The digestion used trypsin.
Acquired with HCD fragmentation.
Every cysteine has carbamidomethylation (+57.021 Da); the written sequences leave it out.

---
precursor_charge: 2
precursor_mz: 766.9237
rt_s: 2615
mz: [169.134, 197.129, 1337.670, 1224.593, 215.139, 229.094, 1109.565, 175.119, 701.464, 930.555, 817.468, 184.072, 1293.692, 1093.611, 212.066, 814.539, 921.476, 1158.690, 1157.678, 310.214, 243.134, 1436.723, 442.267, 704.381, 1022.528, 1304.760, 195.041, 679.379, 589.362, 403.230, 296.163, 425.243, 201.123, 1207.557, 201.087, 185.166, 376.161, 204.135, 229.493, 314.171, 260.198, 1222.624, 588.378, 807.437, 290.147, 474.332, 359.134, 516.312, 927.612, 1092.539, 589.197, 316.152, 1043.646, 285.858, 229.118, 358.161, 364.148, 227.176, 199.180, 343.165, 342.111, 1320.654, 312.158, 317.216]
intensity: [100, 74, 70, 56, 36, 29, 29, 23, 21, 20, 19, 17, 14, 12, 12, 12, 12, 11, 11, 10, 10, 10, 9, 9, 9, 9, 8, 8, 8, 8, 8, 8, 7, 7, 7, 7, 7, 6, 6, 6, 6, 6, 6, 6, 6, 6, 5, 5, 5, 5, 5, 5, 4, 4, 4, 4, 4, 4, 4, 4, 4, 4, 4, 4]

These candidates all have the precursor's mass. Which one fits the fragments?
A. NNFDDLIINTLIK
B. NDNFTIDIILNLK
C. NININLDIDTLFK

The answer is NNFDDLIINTLIK, option A. Match counts for b and y ions: 10 for A, 1 for B and 0 for C.

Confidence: very strong, 99%
Ion assignments:
260.20 y2
474.33 y4
588.38 y5
701.46 y6
814.54 y7
927.61 y8
1157.68 y10
1304.76 y11
229.09 b2
376.16 b3
212.07 b2-NH3
359.13 b3-NH3
589.20 b5-NH3
1158.69 y10 M+1